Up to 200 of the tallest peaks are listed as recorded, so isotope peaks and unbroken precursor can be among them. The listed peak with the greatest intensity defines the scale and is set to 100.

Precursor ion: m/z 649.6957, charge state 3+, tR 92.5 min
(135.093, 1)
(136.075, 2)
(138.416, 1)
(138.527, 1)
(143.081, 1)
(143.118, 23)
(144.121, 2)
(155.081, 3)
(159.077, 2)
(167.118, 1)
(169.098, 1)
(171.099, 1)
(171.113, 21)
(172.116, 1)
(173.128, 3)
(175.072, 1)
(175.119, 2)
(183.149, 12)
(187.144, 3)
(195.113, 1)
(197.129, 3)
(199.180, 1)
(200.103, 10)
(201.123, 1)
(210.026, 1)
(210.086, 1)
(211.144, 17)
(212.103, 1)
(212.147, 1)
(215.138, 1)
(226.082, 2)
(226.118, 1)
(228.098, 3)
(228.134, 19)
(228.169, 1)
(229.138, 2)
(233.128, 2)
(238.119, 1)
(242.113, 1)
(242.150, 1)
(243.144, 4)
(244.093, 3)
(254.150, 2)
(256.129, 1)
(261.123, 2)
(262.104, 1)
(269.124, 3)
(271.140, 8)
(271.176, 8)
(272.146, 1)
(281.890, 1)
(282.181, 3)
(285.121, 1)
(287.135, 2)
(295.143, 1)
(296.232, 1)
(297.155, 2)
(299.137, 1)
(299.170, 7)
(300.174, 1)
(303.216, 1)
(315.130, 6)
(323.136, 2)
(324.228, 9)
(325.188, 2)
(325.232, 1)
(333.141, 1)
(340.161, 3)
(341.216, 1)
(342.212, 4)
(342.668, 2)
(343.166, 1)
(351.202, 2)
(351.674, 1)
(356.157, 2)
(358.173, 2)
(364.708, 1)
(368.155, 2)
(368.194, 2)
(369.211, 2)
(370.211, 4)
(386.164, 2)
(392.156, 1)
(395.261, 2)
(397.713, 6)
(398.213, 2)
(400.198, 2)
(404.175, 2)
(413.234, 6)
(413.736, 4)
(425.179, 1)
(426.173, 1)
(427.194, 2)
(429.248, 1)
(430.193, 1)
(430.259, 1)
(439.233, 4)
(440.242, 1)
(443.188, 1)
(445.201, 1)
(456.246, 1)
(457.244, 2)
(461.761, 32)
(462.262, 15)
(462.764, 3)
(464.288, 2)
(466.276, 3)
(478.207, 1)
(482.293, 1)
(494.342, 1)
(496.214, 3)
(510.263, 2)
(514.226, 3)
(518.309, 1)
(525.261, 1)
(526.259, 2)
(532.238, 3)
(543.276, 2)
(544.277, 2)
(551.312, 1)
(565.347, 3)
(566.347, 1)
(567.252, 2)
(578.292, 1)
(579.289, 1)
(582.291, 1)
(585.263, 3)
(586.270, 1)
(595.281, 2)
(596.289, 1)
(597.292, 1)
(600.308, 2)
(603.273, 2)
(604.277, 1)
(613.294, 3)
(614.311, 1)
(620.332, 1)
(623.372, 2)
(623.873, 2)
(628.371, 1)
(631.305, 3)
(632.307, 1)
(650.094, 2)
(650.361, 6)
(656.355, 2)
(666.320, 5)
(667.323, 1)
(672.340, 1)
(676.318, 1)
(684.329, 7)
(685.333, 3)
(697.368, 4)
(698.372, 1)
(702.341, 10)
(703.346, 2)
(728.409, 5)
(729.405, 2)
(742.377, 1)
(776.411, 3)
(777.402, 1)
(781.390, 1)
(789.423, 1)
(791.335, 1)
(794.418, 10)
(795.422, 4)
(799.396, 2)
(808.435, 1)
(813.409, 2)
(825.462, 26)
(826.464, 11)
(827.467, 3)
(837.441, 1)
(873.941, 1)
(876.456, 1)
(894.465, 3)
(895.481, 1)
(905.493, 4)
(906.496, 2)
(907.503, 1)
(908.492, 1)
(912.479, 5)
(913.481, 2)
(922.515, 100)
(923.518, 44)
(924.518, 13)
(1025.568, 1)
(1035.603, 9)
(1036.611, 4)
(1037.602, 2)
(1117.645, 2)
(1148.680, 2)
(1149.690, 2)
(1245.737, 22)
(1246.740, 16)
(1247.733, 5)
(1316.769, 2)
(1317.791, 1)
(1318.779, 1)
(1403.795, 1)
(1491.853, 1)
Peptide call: VAGAASSSAPIIPPYVYRK (confidence 99%)
PTMs: none
Elemental formula: C90H143N23O25
Calculated mass: 1946.0625 Da
Bonds covered: 16 of 18
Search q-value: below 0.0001
From protein: Uncharacterized protein (LtaPh_1708400, A0A640KF08)
Precursor neutral mass: 1946.065 Da
Order not shown by the fragments: V1-A2, R18-K19
Peak identities: y2 (303.216), y3 (466.276), y4 (565.347), y5 (728.409), y5 2+ (364.708), y6 (825.462), y6 2+ (413.234), y7 (922.515), y7 2+ (461.761), y8 (1035.603), y9 (1148.680), y10 (1245.737), y10 2+ (623.372), y11 (1316.769), y12 (1403.795), b2 (171.113), b3 (228.134), b4 (299.170), b5 (370.211), b6 (457.244), b8 (631.305), b9 (702.341), b10 (799.396), b11 (912.479), b12 (1025.568), y6-NH3 (808.435), y7-NH3 (905.493), b6-H2O (439.233), b7-H2O (526.259), b8-H2O (613.294), b9-H2O (684.329), b10-H2O (781.390), b11-H2O (894.465), a2 (143.118), a4 (271.176), a5 (342.212), a6 (429.248), int. AA (143.081), int. AS (159.077), int. PP-CO (167.118), int. AP (169.098), int. SS (175.072), int. PI-CO (183.149), int. PP (195.113), int. AGA (200.103), int. PI (211.144), int. PY-CO (233.128), int. SAP-H2O (238.119), int. SSS-H2O (244.093), int. SAP (256.129), int. PY (261.123), int. SSS (262.104), int. AGAA (271.140), int. API (282.181), int. GAAS (287.135), int. PII (324.228), int. ASSS (333.141), int. SAPI (369.211), int. PPYVYR (776.411), imm. Y (136.075), a2 13C (144.121), b2 13C (172.116), int. PI 13C (212.147), b3 13C (229.138), int. AGAA 13C (272.146), b4 13C (300.174), int. PII 13C (325.232), y6 2+ 13C (413.736), y7 2+ 13C (462.262), y7 2+ 13C2 (462.764), y4 13C (566.347), y10 2+ 13C (623.873), b8 13C (632.307), b9-H2O 13C (685.333), b9 13C (703.346), y6 13C (826.464), y6 13C2 (827.467), y7-NH3 13C (906.496), y7-NH3 13C2 (907.503), b11 13C (913.481), y7 13C (923.518), y7 13C2 (924.518), y8 13C (1036.611), y9 13C (1149.690), y10 13C (1246.740), y10 13C2 (1247.733)

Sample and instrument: Species listed for the study: Leishmania tarentolae and Trypanosoma cruzi cruzi. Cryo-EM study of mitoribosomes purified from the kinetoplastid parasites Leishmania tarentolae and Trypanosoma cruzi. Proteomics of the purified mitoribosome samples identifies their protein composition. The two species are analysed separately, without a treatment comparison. Protease for the digest: trypsin. Spectra were recorded on Q Exactive using HCD fragmentation.